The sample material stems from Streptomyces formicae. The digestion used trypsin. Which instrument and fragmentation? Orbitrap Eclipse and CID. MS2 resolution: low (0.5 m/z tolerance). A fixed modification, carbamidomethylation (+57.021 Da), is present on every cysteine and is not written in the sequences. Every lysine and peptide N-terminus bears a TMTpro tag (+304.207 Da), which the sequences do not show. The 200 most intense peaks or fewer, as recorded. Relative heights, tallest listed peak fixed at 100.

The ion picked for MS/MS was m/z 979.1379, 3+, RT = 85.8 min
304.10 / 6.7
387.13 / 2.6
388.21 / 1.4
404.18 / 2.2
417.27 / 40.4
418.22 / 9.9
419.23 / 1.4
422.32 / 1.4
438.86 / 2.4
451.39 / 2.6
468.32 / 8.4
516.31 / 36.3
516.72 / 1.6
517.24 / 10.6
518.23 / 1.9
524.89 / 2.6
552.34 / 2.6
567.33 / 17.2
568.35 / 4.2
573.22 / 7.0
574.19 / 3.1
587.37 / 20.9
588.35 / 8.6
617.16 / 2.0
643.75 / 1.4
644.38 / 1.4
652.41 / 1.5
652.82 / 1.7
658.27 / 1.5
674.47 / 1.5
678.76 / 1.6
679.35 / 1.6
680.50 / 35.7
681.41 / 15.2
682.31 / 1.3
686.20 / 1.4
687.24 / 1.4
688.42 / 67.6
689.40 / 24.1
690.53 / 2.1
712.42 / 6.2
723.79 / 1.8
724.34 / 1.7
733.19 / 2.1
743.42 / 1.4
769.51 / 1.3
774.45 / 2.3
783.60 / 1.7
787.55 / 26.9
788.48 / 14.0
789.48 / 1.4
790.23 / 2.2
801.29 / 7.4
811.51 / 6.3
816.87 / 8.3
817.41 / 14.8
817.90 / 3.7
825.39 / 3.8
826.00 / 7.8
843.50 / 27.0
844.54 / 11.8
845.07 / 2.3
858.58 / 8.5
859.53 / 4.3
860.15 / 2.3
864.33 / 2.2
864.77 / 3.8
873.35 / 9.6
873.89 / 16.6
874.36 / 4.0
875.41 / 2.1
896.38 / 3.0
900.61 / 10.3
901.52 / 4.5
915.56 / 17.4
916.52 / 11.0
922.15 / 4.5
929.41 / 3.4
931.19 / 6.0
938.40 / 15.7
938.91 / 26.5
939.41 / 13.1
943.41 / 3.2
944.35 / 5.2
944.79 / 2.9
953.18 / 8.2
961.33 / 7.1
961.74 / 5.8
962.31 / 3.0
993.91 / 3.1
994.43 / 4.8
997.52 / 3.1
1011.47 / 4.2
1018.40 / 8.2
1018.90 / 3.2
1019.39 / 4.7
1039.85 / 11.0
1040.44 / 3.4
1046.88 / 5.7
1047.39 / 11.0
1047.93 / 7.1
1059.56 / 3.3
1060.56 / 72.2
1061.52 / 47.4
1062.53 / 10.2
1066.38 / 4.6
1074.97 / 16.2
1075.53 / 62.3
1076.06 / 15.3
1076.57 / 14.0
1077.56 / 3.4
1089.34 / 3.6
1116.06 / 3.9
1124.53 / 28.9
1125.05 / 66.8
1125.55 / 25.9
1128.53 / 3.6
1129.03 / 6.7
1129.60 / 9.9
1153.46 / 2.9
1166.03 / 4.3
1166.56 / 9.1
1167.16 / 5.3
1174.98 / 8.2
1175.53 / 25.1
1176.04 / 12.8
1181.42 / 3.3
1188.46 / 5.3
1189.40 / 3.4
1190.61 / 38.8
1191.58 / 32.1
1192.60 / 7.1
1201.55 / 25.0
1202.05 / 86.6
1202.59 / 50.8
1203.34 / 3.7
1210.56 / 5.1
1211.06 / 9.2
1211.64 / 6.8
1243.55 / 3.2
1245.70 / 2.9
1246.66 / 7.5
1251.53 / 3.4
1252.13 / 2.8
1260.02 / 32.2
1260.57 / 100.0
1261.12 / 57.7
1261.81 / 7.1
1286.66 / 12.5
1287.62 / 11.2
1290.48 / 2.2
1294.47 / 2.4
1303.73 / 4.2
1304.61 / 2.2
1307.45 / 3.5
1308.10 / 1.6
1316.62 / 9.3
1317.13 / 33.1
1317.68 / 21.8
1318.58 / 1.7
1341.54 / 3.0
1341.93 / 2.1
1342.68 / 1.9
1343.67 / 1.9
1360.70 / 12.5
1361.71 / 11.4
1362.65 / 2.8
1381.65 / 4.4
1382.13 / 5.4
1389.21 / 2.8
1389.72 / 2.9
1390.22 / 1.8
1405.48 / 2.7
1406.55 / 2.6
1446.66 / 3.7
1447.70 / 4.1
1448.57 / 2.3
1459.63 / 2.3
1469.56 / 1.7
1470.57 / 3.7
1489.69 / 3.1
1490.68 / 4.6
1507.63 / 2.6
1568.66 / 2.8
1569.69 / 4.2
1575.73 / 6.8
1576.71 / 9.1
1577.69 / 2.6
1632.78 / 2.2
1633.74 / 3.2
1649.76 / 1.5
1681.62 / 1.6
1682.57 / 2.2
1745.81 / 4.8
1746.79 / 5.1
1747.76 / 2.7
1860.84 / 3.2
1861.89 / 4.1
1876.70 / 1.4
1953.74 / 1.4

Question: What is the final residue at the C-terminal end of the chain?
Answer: R, arginine.

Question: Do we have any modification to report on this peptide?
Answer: None to report.

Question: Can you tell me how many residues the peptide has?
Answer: Number of residues: 23.

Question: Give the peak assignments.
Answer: y2 +ER at 304.10, y3 +I at 417.27, y4 +V at 516.31, y5 +A at 587.37, y6 +T at 688.42, y7 +V at 787.55, y8 +A at 858.58, y9 +G at 915.56, y10 +C at 1075.53, y11 +D at 1190.61, y12 +L at 1303.73, y13 +G at 1360.70, y14 +E at 1489.69, y15 +C at 1649.76, y17++ +PE at 938.91, y18++ +C at 1018.40, y19++ +G at 1047.39, y20++ +Y at 1128.53, b1 +Y at 468.32, b2 +V at 567.33, b3 +I at 680.50, b4 +Y at 843.50, b5 +G at 900.61, b6 +C at 1060.56, b8 +PE at 1286.66, b9 +C at 1446.66, b10 +E at 1575.73, b11 +G at 1632.78, b12 +L at 1745.81, b12++ at 873.89, b13 +D at 1860.84, b15++ +CG at 1039.85, b16++ +A at 1074.97, b17++ +V at 1124.53, b18++ +T at 1174.98, b19++ +A at 1210.56, b20++ +V at 1260.57, b21++ +I at 1316.62, y21-H2O++ at 1176.04, b19-H2O++ at 1201.55, a7 at 1129.60, y3 iso1 at 418.22, b2 iso1 at 568.35, y5 iso1 at 588.35, b3 iso1 at 681.41, y6 iso1 at 689.40, y7 iso1 at 788.48, b4 iso1 at 844.54, y8 iso1 at 859.53, b5 iso1 at 901.52, y9 iso1 at 916.52, b6 iso1 at 1061.52, y11 iso1 at 1191.58, b8 iso1 at 1287.62, y12 iso1 at 1304.61, y13 iso1 at 1361.71, b9 iso1 at 1447.70, b12 iso1 at 1746.79, b13 iso1 at 1861.89

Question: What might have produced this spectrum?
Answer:
1. YVIYGCPECEGLDCGAVTAVIER: almost certain

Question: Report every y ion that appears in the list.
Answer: y2, y3, y4, y5, y6, y7, y8, y9, y10, y11, y12, y13, y14, y15, y17, y18, y19 and y20.

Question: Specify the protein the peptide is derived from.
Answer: Putative oxidoreductase (KY5_7111, A0A291QK86), residues 83 to 105 (shared; other genes: 1).

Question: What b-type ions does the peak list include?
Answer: b1, b2, b3, b4, b5, b6, b8, b9, b10, b11, b12, b13, b15, b16, b17, b18, b19, b20 and b21.

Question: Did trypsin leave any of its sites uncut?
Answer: No missed cleavages.